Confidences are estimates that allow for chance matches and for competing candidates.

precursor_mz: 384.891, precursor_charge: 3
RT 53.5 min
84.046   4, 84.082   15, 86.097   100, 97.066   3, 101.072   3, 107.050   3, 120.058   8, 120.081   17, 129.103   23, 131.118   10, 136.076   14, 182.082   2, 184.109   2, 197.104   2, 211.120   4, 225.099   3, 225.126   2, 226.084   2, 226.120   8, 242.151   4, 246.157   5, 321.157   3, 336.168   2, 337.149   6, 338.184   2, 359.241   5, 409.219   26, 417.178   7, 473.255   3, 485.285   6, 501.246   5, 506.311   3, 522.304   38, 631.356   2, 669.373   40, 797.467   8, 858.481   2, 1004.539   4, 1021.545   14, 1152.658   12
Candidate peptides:
1) LQNKFLARY, very high
Modifications: none
Matched intensity: 69%
Bonds covered: 7 of 8
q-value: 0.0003
Protein match: (Lyso)-N-acylphosphatidylethanolamine lipase (ABHD4, Q8TB40)
Protein's organism: Homo sapiens
Measured neutral mass: 1151.651 Da
Ions assigned: immonium Q-17 84.046, immonium K-17 84.082, immonium L/I 86.097, immonium Q 101.072, immonium F 120.081, immonium Y 136.076, y1 182.082, b2-17 225.126, b2 242.151, y2-17 321.157, y2 338.184, y3 409.219, y4 522.304, b5 631.356, y5 669.373, y6 797.467, p 1152.658

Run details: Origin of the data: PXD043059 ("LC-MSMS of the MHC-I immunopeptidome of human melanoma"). The material is from Homo sapiens. Protease treatment was omitted before the peptides were measured. These spectra were measured on orbitrap.